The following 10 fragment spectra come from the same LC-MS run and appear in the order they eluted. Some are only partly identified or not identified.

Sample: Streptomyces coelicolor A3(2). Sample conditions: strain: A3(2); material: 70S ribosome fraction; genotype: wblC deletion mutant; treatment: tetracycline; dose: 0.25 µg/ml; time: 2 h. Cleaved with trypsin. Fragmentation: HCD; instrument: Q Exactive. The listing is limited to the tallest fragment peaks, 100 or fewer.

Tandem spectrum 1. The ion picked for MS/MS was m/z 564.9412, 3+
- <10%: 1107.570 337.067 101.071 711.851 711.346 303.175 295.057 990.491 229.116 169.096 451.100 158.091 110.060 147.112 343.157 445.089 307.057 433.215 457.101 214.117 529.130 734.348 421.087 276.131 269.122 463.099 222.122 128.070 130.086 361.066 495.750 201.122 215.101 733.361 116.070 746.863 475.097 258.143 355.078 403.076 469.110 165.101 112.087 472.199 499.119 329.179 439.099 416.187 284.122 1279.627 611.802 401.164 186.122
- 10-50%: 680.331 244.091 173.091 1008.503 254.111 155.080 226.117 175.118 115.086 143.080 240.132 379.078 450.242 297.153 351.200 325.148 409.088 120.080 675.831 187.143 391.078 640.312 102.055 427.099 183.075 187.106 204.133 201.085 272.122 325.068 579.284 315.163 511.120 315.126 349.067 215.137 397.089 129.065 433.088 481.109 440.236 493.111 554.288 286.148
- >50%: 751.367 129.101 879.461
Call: EAAAAGDVEKATEFQR [99%]
Precursor error: -5.7 ppm
Bond coverage: 14 of 15
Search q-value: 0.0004
Observed mass: 1691.802 Da
Labelled peaks: {"101.07": "imm(Q)", "102.06": "a1+", "112.09": "imm(R-NH3)", "115.09": "internal-AA-CO", "120.08": "imm(F)", "129.07": "internal-AG", "143.08": "internal-AA", "158.09": "y1-NH3+", "173.09": "a2+", "175.12": "y1+", "183.08": "b2-H2O+", "187.11": "internal-DV-CO", "201.09": "b2+", "201.12": "internal-VE-CO", "214.12": "internal-AAA", "215.10": "internal-DV", "229.12": "internal-VE", "240.13": "internal-EK-H2O", "244.09": "internal-AGD", "254.11": "b3-H2O+", "258.14": "internal-EK", "272.12": "b3+", "276.13": "internal-FQ", "286.15": "y2-NH3+", "303.18": "y2+", "315.13": "internal-AAGD", "315.16": "a4+", "325.15": "b4-H2O+", "329.18": "internal-EKA", "343.16": "b4+", "401.16": "internal-GDVE", "433.22": "y3-NH3+", "440.24": "y7++", "450.24": "y3+", "495.75": "y8-H2O++", "554.29": "y9++", "579.28": "y4+", "611.80": "y10++", "640.31": "y11++", "675.83": "y12++", "680.33": "y5+", "711.35": "y13++", "711.85": "y13++ M+1", "733.36": "y6-H2O+", "746.86": "y14++", "751.37": "y6+", "879.46": "y7+", "990.49": "y8-H2O+", "1008.50": "y8+", "1107.57": "y9+", "1279.63": "y11+"}

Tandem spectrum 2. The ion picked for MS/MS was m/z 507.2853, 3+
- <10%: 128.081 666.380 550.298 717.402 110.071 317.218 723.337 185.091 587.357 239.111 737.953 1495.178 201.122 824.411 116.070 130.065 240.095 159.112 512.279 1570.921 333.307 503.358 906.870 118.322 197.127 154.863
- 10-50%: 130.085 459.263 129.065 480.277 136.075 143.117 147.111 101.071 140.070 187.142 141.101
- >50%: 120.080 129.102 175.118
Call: QQGLKGLESVYGLK [90%]
Precursor error: -4.3 ppm
Bond coverage: 4 of 13
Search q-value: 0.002
Observed mass: 1518.834 Da
Labelled peaks: {"101.07": "a1+", "129.10": "y1-H2O+", "130.09": "y1-NH3+", "136.08": "imm(Y)", "147.11": "y1+", "159.11": "y3++", "239.11": "b2-H2O+", "240.10": "b2-NH3+", "317.22": "y3+", "480.28": "y4+", "512.28": "b10-NH3++", "666.38": "y6+"}

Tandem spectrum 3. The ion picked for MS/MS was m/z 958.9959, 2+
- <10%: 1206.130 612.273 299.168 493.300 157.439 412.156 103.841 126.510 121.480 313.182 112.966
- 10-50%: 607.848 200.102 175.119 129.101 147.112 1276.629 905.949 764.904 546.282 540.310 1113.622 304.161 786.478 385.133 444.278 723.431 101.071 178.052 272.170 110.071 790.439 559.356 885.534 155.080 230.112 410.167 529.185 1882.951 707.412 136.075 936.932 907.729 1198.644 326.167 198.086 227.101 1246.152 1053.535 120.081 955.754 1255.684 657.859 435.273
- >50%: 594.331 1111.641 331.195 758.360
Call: AQVTQLYGADYLPPQPR [90%]
Precursor error: -1.0 ppm
Bond coverage: 7 of 16
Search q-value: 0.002
Observed mass: 1915.977 Da
Labelled peaks: {"101.07": "imm(Q)", "136.08": "imm(Y)", "175.12": "y1+", "200.10": "b2+", "272.17": "y2+", "299.17": "b3+", "594.33": "y5+", "707.41": "y6+", "1276.63": "y11+"}

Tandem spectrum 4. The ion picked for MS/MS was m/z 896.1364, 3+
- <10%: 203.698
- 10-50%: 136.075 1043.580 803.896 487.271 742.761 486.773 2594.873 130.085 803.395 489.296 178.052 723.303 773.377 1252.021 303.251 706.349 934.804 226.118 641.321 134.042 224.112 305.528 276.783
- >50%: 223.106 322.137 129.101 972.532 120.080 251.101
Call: SYALLDENKYTFVVAPGSNKTQIK [60%]
Observed mass: 2685.387 Da
Labelled peaks: {"120.08": "imm(F)", "129.10": "y1-H2O+", "130.09": "y1-NH3+", "136.08": "imm(Y)", "223.11": "a2+", "226.12": "internal-APG", "251.10": "b2+", "322.14": "b3+", "486.77": "y9++", "487.27": "y9++ M+1", "489.30": "y4+", "972.53": "y9+", "1043.58": "y10+"}

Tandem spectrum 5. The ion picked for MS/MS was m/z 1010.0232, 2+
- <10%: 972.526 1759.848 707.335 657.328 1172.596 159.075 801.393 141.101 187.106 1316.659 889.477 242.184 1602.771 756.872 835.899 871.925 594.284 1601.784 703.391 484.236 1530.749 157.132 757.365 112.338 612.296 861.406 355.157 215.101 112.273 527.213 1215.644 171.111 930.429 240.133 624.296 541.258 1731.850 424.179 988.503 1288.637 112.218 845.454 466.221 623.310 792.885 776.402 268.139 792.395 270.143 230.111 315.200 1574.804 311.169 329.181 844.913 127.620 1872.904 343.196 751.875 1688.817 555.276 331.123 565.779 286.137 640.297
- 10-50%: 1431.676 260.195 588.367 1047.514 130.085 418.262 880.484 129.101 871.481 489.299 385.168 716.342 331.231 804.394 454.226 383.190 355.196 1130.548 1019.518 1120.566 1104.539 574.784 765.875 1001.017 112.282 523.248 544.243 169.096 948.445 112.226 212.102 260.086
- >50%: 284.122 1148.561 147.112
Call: SGDAGRLFGSVTPADVASAIK [99%]
Precursor error: -5.7 ppm
Bond coverage: 16 of 20
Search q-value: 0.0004
Observed mass: 2018.032 Da
Labelled peaks: {"129.10": "y1-H2O+", "130.09": "y1-NH3+", "141.10": "internal-PA-CO", "147.11": "y1+", "159.08": "internal-AS", "169.10": "internal-PA", "171.11": "internal-VA", "187.11": "internal-SV", "212.10": "internal-ASA-H2O", "215.10": "internal-DV", "230.11": "internal-ASA", "242.18": "y2-H2O+", "260.09": "b3+", "260.20": "y2+", "270.14": "internal-TPA", "284.12": "internal-PAD", "286.14": "internal-ADV", "329.18": "internal-VASA", "331.12": "b4+", "331.23": "y3+", "343.20": "internal-ASAI", "383.19": "internal-PADV", "385.17": "internal-TPAD", "418.26": "y4+", "454.23": "internal-PADVA", "489.30": "y5+", "527.21": "b6-NH3+", "541.26": "internal-PADVAS", "544.24": "b6+", "565.78": "b12-H2O++", "574.78": "b12++", "588.37": "y6+", "623.31": "b13++", "640.30": "b7-NH3+", "657.33": "b7+", "703.39": "y7+", "707.34": "b15-H2O++", "716.34": "b15++", "756.87": "b16-H2O++", "757.37": "b16-NH3++", "765.88": "b16++", "776.40": "a8+", "792.40": "b17-H2O++", "792.89": "b17-NH3++", "801.39": "b17++", "804.39": "b8+", "835.90": "b18-H2O++", "844.91": "b18++", "871.48": "y9+", "880.48": "y18++", "930.43": "b10-H2O+", "948.45": "b10+", "972.53": "y10+", "1001.02": "parent-H2O++", "1019.52": "a11+", "1047.51": "b11+", "1120.57": "a12+", "1130.55": "b12-H2O+", "1148.56": "b12+", "1215.64": "y13+", "1316.66": "b14+", "1431.68": "b15+", "1530.75": "b16+", "1601.78": "b17+", "1688.82": "b18+", "1731.85": "a19+", "1759.85": "b19+"}

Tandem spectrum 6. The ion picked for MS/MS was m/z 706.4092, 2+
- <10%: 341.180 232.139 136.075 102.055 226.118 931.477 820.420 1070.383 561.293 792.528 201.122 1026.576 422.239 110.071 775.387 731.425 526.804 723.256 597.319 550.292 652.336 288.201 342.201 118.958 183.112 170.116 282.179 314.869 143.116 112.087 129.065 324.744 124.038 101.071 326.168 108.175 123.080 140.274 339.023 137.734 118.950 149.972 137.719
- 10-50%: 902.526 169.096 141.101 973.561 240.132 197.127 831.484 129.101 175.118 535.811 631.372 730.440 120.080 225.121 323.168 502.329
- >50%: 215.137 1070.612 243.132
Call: ELVPAATVELTLR [99%]
Precursor error: -3.1 ppm
Bond coverage: 10 of 12
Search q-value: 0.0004
Observed mass: 1410.804 Da
Labelled peaks: {"102.06": "a1+", "112.09": "imm(R-NH3)", "141.10": "internal-PA-CO", "169.10": "internal-PA", "175.12": "y1+", "183.11": "internal-TV-H2O", "197.13": "internal-VP", "201.12": "internal-TV", "215.14": "a2+", "225.12": "b2-H2O+", "240.13": "internal-PAA", "243.13": "b2+", "288.20": "y2+", "341.18": "internal-PAAT", "342.20": "b3+", "502.33": "y4+", "526.80": "y10-H2O++", "535.81": "y10++", "631.37": "y5+", "730.44": "y6+", "831.48": "y7+", "902.53": "y8+", "973.56": "y9+", "1070.61": "y10+"}

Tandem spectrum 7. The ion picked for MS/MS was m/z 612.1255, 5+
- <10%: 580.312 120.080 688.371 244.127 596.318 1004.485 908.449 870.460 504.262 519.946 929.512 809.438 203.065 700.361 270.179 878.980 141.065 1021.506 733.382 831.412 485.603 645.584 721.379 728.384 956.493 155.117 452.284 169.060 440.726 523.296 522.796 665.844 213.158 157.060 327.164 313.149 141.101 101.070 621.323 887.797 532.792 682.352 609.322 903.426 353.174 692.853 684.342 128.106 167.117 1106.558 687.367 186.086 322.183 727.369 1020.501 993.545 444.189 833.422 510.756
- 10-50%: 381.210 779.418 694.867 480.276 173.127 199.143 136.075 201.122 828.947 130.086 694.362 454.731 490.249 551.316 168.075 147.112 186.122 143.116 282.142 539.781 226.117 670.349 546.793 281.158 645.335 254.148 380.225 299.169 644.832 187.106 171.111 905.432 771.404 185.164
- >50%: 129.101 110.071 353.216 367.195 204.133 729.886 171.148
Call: [-17.0265]-QGLVVSDKM[+15.9949]DKTVVVAVEDRVTHALYGK [99%]
Precursor error: -3.3 ppm
Bond coverage: 16 of 27
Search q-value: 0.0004
Observed mass: 3055.591 Da
Labelled peaks: {"101.07": "imm(Q)", "110.07": "imm(H)", "129.10": "y1-H2O+", "130.09": "y1-NH3+", "136.08": "imm(Y)", "141.07": "a2+", "143.12": "internal-GL-CO", "147.11": "y1+", "169.06": "b2+", "171.11": "internal-GL", "171.15": "internal-VV-CO", "173.13": "internal-TV-CO", "185.16": "internal-LV-CO", "186.12": "y2-H2O+", "187.11": "y2-NH3+", "199.14": "internal-VV", "201.12": "internal-TV", "203.07": "internal-SD", "204.13": "y2+", "213.16": "internal-LV", "244.13": "internal-DK", "254.15": "a3+", "270.18": "internal-GLV", "282.14": "b3+", "322.18": "internal-HAL", "353.22": "a4+", "367.20": "y3+", "381.21": "b4+", "452.28": "a5+", "480.28": "b5+", "519.95": "y14+++", "522.80": "y9++", "523.30": "y9++ M+1", "551.32": "y5+", "580.31": "y10++", "644.83": "y11++", "645.34": "y11++ M+1", "688.37": "y6+", "694.36": "y12++", "694.87": "y12++ M+1", "721.38": "y13-NH3++", "729.89": "y13++", "771.40": "y7-H2O+", "779.42": "y14++", "828.95": "y15++"}

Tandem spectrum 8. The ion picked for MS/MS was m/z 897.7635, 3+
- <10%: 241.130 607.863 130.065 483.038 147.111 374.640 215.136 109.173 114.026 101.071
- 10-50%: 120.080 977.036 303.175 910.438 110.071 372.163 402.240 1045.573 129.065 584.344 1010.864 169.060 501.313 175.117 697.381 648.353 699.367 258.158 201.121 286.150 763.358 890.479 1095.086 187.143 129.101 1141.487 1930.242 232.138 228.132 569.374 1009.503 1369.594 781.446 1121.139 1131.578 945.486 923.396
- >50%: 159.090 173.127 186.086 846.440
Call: GQWVAFPTHTELEDAVFDM[+15.9949]VVAGR [90%]
Precursor error: -4.2 ppm
Bond coverage: 10 of 23
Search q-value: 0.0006
Observed mass: 2690.269 Da
Labelled peaks: {"101.07": "imm(Q)", "110.07": "imm(H)", "120.08": "imm(F)", "129.07": "internal-AG", "159.09": "imm(W)", "169.06": "b2-NH3+", "175.12": "y1+", "186.09": "b2+", "228.13": "internal-VAG", "232.14": "y2+", "286.15": "y3-NH3+", "303.18": "y3+", "372.16": "b3+", "402.24": "y4+", "501.31": "y5+", "584.34": "y6-CH4SO+", "648.35": "y6+", "846.44": "y8-CH4SO+", "910.44": "y8+", "1009.50": "y9+"}

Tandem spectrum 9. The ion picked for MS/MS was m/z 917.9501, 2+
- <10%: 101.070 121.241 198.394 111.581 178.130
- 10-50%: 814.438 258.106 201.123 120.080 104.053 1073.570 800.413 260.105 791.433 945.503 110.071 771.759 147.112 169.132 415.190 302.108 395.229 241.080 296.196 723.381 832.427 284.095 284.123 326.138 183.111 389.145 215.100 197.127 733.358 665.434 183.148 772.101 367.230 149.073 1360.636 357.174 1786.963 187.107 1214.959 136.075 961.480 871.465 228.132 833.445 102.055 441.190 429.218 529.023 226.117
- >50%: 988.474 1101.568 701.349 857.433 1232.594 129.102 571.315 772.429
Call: RLSNTEVGMLMQEVDL [90%]
Precursor error: -5.9 ppm
Bond coverage: 7 of 15
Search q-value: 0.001
Observed mass: 1833.886 Da
Labelled peaks: {"101.07": "imm(Q)", "102.06": "imm(E)", "104.05": "imm(M)", "357.17": "internal-QEV", "389.15": "internal-MQE", "429.22": "b8++", "701.35": "b6+", "800.41": "b7+", "857.43": "b8+", "988.47": "b9+", "1101.57": "b10+", "1232.59": "b11+", "1360.64": "b12+"}

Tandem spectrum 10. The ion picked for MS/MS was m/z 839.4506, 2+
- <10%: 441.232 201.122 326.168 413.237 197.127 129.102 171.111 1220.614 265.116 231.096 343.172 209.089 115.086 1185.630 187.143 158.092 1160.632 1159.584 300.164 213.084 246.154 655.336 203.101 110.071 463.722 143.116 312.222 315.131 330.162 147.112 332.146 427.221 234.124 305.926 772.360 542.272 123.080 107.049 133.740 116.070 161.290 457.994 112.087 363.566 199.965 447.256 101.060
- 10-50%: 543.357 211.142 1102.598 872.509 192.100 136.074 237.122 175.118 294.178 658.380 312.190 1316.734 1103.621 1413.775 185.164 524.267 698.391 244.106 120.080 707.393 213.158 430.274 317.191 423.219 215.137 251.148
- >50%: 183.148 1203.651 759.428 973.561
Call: YTPLTETLTDLLAAR [99%]
Precursor error: -7.1 ppm
Bond coverage: 13 of 14
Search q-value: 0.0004
Observed mass: 1676.887 Da
Labelled peaks: {"112.09": "imm(R-NH3)", "136.07": "imm(Y)", "158.09": "y1-NH3+", "175.12": "y1+", "183.15": "internal-PL-CO", "187.14": "internal-LT-CO", "197.13": "internal-LT-H2O", "203.10": "internal-TE-CO", "211.14": "internal-PL", "213.08": "internal-TE-H2O", "215.14": "internal-LT", "231.10": "internal-TE", "237.12": "a2+", "246.15": "y2+", "265.12": "b2+", "294.18": "internal-TPL-H2O", "300.16": "y3-NH3+", "312.19": "internal-TPL", "317.19": "y3+", "330.16": "internal-LTD", "413.24": "internal-TPLT", "430.27": "y4+", "441.23": "internal-PLTE", "543.36": "y5+", "658.38": "y6+", "698.39": "y13-H2O++", "707.39": "y13++", "759.43": "y7+", "872.51": "y8+", "973.56": "y9+", "1102.60": "y10+", "1185.63": "y11-H2O+", "1203.65": "y11+", "1316.73": "y12+", "1413.78": "y13+"}